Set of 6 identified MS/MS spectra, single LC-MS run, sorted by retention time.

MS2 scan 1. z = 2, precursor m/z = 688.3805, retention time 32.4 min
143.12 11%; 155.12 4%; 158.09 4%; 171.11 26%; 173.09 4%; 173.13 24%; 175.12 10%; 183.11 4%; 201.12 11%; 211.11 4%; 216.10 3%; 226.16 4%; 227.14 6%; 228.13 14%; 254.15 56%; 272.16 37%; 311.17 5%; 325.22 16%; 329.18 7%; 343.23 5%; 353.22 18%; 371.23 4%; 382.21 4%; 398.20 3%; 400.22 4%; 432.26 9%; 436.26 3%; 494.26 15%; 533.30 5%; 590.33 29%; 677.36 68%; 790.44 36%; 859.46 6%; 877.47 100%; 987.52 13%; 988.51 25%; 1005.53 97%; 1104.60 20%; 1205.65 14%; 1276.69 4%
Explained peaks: 175.12 (y1 +R) | 432.26 (y4 +GSL) | 533.30 (y5 +T) | 590.33 (y6 +G) | 677.36 (y7 +S) | 790.44 (y8 +L) | 877.47 (y9 +S) | 1005.53 (y10 +Q) | 1104.60 (y11 +V) | 1205.65 (y12 +T) | 1276.69 (y13 +A) | 171.11 (b2 +VA) | 272.16 (b3 +T) | 371.23 (b4 +V) | 158.09 (y1-NH3) | 859.46 (y9-H2O) | 987.52 (y10-H2O) | 988.51 (y10-NH3) | 494.26 (y10-H2O++) | 254.15 (b3-H2O) | 353.22 (b4-H2O) | 143.12 (a2) | 343.23 (a4) | 173.09 (int. AT) | 173.13 (int. TV-CO) | 183.11 (int. TV-H2O) | 201.12 (int. TV) | 216.10 (int. QS) | 228.13 (int. VQ) | 311.17 (int. TVQ-H2O) | 329.18 (int. TVQ) | 400.22 (int. ATVQ)
Best match: VATVQSLSGTGSLR (confident)
Molecular formula: C57H102N18O21
Precursor error: -0.2 ppm
Bond coverage: 11 of 13
Stretches of unproven order: G11-L13

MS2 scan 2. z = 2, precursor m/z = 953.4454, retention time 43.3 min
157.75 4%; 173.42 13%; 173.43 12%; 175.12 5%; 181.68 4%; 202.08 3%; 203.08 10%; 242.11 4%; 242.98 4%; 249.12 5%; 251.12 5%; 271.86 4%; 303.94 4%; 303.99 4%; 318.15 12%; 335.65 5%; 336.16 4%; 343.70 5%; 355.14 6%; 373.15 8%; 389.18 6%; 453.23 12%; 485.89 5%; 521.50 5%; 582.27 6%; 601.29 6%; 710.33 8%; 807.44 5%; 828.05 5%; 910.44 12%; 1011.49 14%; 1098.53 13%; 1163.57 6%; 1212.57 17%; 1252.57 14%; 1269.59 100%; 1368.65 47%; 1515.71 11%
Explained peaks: 175.12 (y1 +R) | 453.23 (y3 +MF) | 582.27 (y4 +E) | 710.33 (y5 +Q) | 910.44 (y7 +SI) | 1011.49 (y8 +T) | 1098.53 (y9 +S) | 1212.57 (y10 +N) | 1269.59 (y11 +G) | 1368.65 (y12 +V) | 203.08 (b2 +MA) | 1252.57 (y11-NH3) | 373.15 (b4-H2O) | 249.12 (int. TF) | 318.15 (int. STF-H2O) | 336.16 (int. STF)
Best match: MASTFVGNSTSIQEMFR (confident)
Molecular formula: C81H128N22O27S2
Precursor error: +0.1 ppm
Bond coverage: 11 of 16
Stretches of unproven order: M1-A2, S3-F5, S11-I12, M15-F16

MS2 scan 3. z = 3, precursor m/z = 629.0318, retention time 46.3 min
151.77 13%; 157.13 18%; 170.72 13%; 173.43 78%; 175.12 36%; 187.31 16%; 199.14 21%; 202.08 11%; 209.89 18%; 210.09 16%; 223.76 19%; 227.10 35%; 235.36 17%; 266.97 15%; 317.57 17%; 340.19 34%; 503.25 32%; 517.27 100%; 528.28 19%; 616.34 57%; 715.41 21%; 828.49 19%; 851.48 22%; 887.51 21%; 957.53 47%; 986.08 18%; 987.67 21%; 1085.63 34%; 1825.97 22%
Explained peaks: 175.12 (y1 +R) | 517.27 (y5) | 616.34 (y6 +V) | 715.41 (y7 +V) | 828.49 (y8 +L) | 957.53 (y9 +E) | 1085.63 (y10 +K) | 157.13 (a2) | 199.14 (int. VV) | 227.10 (int. PE) | 340.19 (int. PEL) | 503.25 (int. PELY)
Best match: IAPELYLKELVVGGLDR (fairly confident)
Molecular formula: C87H145N21O25
Precursor error: +0.8 ppm
Bond coverage: 7 of 16
Stretches of unproven order: I1-L7, G13-D16

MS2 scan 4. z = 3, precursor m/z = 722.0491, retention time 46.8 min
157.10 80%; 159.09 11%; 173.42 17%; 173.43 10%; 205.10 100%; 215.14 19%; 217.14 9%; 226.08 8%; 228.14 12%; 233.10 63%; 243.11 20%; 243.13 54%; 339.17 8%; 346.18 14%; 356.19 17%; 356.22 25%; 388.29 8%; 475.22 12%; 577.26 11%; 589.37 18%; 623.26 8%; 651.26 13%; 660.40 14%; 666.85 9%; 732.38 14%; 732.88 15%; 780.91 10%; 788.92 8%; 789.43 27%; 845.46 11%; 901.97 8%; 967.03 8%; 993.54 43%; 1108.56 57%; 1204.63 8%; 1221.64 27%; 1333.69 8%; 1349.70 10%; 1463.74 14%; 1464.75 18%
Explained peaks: 388.29 (y3 +KIK) | 589.37 (y5 +SN) | 660.40 (y6 +A) | 993.54 (y9 +GFE) | 1108.56 (y10 +D) | 1221.64 (y11 +L) | 1349.70 (y12 +Q) | 1463.74 (y13 +N) | 732.38 (y13++) | 788.92 (y14++ +L) | 845.46 (y15++ +L) | 233.10 (b2 +TM) | 346.18 (b3 +L) | 475.22 (b4 +E) | 666.85 (y12-NH3++) | 205.10 (a2) | 215.14 (int. LE-CO) | 228.14 (int. LN) | 243.11 (int. NQ) | 243.13 (int. LE) | 356.19 (int. LNQ) | 356.22 (int. LEL) | 732.88 (y13++ isotope) | 1464.75 (y13 isotope)
Best match: TMLELLNQLDGFEASNKIK (confident)
Molecular formula: C95H158N24O31S
Precursor error: +0.4 ppm
Bond coverage: 12 of 18
Stretches of unproven order: T1-M2, G11-E13, S15-N16, K17-K19

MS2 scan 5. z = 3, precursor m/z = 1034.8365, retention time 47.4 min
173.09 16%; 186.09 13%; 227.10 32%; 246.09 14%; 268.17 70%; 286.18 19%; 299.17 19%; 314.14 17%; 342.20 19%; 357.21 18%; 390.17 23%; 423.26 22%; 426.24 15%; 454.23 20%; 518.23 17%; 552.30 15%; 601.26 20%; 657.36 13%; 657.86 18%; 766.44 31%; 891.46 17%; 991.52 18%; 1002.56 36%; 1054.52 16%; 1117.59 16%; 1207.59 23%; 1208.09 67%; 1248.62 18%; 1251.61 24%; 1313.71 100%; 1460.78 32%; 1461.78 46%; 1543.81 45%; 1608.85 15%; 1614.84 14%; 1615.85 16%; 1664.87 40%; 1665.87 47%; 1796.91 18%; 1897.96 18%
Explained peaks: 423.26 (y3 +YLK) | 552.30 (y4 +E) | 766.44 (y6 +TL) | 1002.56 (y8 +HV) | 1117.59 (y9 +D) | 1313.71 (y11 +PV) | 657.36 (y11++) | 1460.78 (y12 +F) | 1664.87 (y14 +GF) | 1207.59 (y21++) | 173.09 (b2 +AT) | 286.18 (b3 +I) | 357.21 (b4 +A) | 268.17 (b3-H2O) | 454.23 (b5-NH3) | 186.09 (int. AN) | 227.10 (int. PE) | 246.09 (int. NM) | 299.17 (int. IAN) | 314.14 (int. SPE) | 390.17 (int. PEY) | 518.23 (int. PEYGA) | 657.86 (y11++ isotope) | 1461.78 (y12 isotope) | 1665.87 (y14 isotope)
Best match: ATIANMSPEYGATMGFFPVDHVTLEYLK (fairly confident)
Molecular formula: C142H212N32O42S2
Precursor error: -0.1 ppm
Bond coverage: 12 of 27
Stretches of unproven order: A1-T2, N5-S7, P8-M14, G15-F16, P18-V19, H21-V22, T23-L24, Y26-K28

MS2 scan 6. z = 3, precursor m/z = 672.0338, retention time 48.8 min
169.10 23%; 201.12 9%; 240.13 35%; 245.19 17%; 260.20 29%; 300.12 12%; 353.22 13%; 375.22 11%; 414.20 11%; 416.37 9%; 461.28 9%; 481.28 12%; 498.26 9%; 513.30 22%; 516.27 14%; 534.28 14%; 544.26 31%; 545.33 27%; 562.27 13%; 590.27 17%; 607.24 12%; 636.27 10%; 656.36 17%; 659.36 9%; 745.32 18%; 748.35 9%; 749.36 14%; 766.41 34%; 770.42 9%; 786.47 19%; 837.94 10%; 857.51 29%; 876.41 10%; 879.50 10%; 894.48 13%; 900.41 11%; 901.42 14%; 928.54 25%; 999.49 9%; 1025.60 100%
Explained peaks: 260.20 (y2 +IK) | 375.22 (y3 +D) | 545.33 (y5 +GI) | 786.47 (y7 +LQ) | 857.51 (y8 +A) | 928.54 (y9 +A) | 1025.60 (y10 +P) | 513.30 (y10++) | 607.24 (b6) | 876.41 (b9 +VGL) | 656.36 (y6-NH3) | 300.12 (b3-H2O) | 745.32 (b8-H2O) | 169.10 (int. PA) | 240.13 (int. PAA) | 353.22 (int. LPAA) | 414.20 (int. QGID) | 481.28 (int. PAALQ)
Best match: TSEMSAVGLLPAALQGIDIK (fairly confident)
Molecular formula: C88H152N22O29S
Precursor error: -1.0 ppm
Bond coverage: 9 of 19
Stretches of unproven order: T1-A6, V7-L9, L14-Q15, G16-I17, I19-K20

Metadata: The proteins were cleaved with trypsin. The peptide ions were fragmented by HCD; the mass spectrometer was Orbitrap Fusion.